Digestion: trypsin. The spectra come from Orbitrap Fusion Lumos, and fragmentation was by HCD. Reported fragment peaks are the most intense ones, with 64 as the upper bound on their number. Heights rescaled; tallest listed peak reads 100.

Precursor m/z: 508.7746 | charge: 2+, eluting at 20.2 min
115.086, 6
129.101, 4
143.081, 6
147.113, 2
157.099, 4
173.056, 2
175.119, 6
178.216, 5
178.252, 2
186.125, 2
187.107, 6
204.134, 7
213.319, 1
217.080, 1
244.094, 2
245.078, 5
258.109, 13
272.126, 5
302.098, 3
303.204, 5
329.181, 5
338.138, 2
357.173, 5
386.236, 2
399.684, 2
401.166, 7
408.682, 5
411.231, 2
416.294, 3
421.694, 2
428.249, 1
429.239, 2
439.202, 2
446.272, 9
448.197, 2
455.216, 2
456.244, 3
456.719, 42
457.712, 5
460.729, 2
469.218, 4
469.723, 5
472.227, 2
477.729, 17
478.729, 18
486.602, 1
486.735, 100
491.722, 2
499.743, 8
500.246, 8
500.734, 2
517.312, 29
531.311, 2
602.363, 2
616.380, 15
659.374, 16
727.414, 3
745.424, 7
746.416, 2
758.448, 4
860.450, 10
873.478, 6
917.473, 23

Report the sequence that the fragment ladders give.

The precursor's neutral mass is 1015.535 Da, given m/z 508.7746 and charge 2+.

y series, reading in from the C-terminus, initial value water plus a proton (19.018):
y1 175.119: +156.101 = R
y? 446.272: +271.153 = an unread stretch
y? 517.312: +71.040 = A
y? 616.380: +99.068 = V
y? 745.424: +129.044 = E
y? 860.450: +115.026 = D
y? 917.473: +57.023 = G
From the last y ion up to MH+: 99.07 = V

From the N-terminus, the b series, with one proton (1.007) as its origin:
b? 157.099: +156.092 = a gap that could be R, or G + V
b? 272.126: +115.027 = D
b? 401.166: +129.040 = E

The steps fix VGDEVA[271.153 Da]R, where a mass stands for residues that they leave open.

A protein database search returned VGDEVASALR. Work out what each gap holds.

- SAL: calculated 271.153, observed 271.153
The whole peptide comes to 1015.530 Da, against 1015.535 measured.

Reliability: 99%
What each peak is:
- y1, 175.12
- y4, 446.27
- y5, 517.31
- y6, 616.38
- y7, 745.42
- y8, 860.45
- y9, 917.47
- b2, 157.10
- b3, 272.13
- b4, 401.17
- y7-H2O, 727.41
- a2, 129.10
- int(GDE), 302.10
- int(VASA), 329.18